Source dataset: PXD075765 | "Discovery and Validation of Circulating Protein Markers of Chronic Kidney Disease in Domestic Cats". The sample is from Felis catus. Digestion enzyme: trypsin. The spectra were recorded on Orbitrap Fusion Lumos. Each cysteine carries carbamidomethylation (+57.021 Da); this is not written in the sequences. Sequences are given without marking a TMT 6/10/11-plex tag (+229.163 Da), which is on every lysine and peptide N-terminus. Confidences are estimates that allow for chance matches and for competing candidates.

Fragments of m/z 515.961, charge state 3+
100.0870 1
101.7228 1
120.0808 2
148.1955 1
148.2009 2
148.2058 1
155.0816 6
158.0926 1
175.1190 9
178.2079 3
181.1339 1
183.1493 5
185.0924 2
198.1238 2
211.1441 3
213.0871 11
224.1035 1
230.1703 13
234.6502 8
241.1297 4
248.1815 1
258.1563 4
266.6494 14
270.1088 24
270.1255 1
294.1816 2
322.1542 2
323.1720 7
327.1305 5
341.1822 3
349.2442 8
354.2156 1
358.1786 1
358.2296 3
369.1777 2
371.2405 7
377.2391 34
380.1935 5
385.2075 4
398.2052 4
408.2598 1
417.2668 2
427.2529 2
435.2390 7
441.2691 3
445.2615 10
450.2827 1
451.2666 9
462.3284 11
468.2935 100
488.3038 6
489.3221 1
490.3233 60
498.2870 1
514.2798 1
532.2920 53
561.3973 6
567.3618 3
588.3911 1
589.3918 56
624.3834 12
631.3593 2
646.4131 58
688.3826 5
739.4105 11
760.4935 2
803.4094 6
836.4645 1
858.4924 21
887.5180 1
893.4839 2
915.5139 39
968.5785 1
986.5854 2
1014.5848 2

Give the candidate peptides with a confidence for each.
FLVGPDGVPLM(+15.99)R
Probability correct: 99%

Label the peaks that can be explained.
ion	m/z
y1	175.1190
y2	322.1542
y3	435.2390
y4	532.2920
y4²⁺	266.6494
y5	631.3593
y6	688.3826
y7	803.4094
b1	377.2391
b2	490.3233
b3	589.3918
b4	646.4131
b6	858.4924
b7	915.5139
b8	1014.5848
y1-NH3	158.0926
y2-CH4SO	258.1563
y3-CH4SO	371.2405
y4-CH4SO	468.2935
y4-H2O	514.2798
y4-CH4SO²⁺	234.6502
y5-CH4SO	567.3618
y6-CH4SO	624.3834
y7-CH4SO	739.4105
y8-CH4SO	836.4645
y9-CH4SO	893.4839
a1	349.2442
a2	462.3284
a3	561.3973
a7	887.5180
a8	986.5854
GP internal	155.0816
PL-CO internal	183.1493
PD-CO internal	185.0924
PL internal	211.1441
PD internal	213.0871
GPD internal	270.1088
GPDG internal	327.1305
PLM(+15.99) internal	358.1786
VGPD internal	369.1777
imm(F)	120.0808
whole tag	230.1703

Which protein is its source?
Glutathione peroxidase (GPX3, A0ABI7YDU6), residues 185 to 196.

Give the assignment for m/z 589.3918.
mz=589.3918; ion=b3; description=the first 3 residues (FLV), charge 1+